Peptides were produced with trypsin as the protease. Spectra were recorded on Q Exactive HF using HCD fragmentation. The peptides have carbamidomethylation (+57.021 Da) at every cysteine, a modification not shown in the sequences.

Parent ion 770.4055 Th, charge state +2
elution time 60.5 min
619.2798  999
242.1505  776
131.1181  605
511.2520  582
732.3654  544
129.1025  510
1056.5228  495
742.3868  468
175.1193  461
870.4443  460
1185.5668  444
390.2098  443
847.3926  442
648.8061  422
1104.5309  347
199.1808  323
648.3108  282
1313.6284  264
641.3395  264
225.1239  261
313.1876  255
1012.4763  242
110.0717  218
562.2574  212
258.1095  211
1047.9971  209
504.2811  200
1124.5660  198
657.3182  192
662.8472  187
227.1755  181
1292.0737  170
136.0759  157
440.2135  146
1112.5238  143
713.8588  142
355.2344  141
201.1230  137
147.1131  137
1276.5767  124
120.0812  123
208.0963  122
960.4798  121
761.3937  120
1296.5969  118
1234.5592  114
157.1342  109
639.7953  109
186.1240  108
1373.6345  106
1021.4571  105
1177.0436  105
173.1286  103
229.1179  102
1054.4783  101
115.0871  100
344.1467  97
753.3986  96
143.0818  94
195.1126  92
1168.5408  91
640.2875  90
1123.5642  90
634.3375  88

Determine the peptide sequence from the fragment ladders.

With a charge of 2+, the precursor at m/z 770.4055 amounts to 1538.796 Da as a neutral molecule.

y series (read from the C-terminus; start 19.018, water plus a proton):
y1 175.1193: +156.1015 = R
y 504.2811: +329.1618 = unidentified residues
y 641.3395: +137.0584 = H
y 742.3868: +101.0473 = T
y 870.4443: +128.0575 = Q
y 1056.5228: +186.0785 = W
y 1185.5668: +129.0440 = E
y 1313.6284: +128.0616 = Q
Subtract the last y ion from the whole peptide (MH+): 226.18 = possibly L/I + L/I

b series | from N-terminus | start H+ (1.007):
b2 227.1755: +226.1682 = possibly L/I + L/I
b3 355.2344: +128.0589 = Q
b 1123.5642: +768.3298 = unidentified residues
The whole peptide (MH+ - H2O) lies 398.23 above the last b ion, matching unidentified residues

From b 1123.5642, y 504.2811 and the neutral mass: 87.03 = S
From b 1123.5642, y 175.1193 and the neutral mass: 242.13 = perhaps E + L/I, or K + N (order unknown)

Result: (226.1682 Da)QEWQTHS(242.13 Da)R, incomplete where a mass is shown.

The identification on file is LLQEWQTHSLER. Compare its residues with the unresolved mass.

226.1682 Da is LL, whose residues add up to 226.168.
242.13 Da is LE, whose residues add up to 242.127.
Its calculated mass is 1538.784 Da, and the precursor gives 1538.796.

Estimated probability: 99%
Labelled peaks: 110.0717 immonium H; 175.1193 y1; 199.1808 a2; 227.1755 b2; 355.2344 b3; 504.2811 y4; 641.3395 y5; 648.3108 y10-H2O²⁺; 648.8061 y10-NH3²⁺; 657.3182 y10²⁺; 713.8588 y11²⁺; 742.3868 y6; 761.3937 prec-H2O²⁺; 870.4443 y7; 1056.5228 y8; 1123.5642 b9; 1168.5408 y9-NH3; 1185.5668 y9; 1296.5969 y10-NH3; 1313.6284 y10